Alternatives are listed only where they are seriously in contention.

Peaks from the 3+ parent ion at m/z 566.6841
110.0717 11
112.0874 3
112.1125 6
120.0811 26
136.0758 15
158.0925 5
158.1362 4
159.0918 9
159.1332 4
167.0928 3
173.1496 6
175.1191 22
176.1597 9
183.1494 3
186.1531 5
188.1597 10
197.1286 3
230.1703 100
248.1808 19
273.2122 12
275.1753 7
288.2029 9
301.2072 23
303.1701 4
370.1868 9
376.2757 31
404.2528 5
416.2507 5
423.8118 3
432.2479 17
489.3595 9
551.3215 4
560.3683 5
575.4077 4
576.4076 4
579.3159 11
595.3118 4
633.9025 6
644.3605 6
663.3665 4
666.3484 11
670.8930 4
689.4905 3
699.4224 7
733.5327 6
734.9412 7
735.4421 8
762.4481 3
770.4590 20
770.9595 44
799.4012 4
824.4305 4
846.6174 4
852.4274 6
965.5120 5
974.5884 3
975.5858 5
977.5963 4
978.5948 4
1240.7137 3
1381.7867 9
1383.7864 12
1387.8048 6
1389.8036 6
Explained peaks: 376.2757: y_1 | 733.5327: y_2 | 846.6174: y_3 | 423.8118: y_3++ | 560.3683: y_5++ | 633.9025: y_6++ | 699.4224: y_7++ | 301.2072: b_1 | 432.2479: b_2 | 579.3159: b_3 | 666.3484: b_4 | 852.4274: b_5 | 965.5120: b_6 | 273.2122: a_1 | 404.2528: a_2 | 551.3215: a_3 | 824.4305: a_5 | 120.0811: imm F | 159.0918: imm W | 230.1703: tag ion
Ranking:
- [TMT6plex]-AMFSWLK[TMT6plex]K[TMT6plex]	firm, 99%
Modified residues: a TMT 6/10/11-plex tag on the N-terminus, a TMT 6/10/11-plex tag on K7 and a TMT 6/10/11-plex tag on K8 | Formula: C73[13C]12H135N14[15N]3O16S | Theoretical neutral mass: 1697.0307 Da | Precursor error: -0.1 ppm | Observed mass: 1697.030 Da | Order taken from the database: none

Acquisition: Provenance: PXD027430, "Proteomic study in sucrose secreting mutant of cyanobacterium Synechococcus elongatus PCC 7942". Taxonomy: Synechococcus elongatus PCC 7942 = FACHB-805. Proteomic analysis of a Synechococcus elongatus PCC 7942 strain engineered for inducible sucrose secretion, to see how sucrose export changes the proteome. Samples were TMT-labelled and pooled, so the single run holds several conditions mixed together. Experimental condition: strain: PCC 7942. The enzyme used for digestion was trypsin. Instrument used: Q Exactive HF.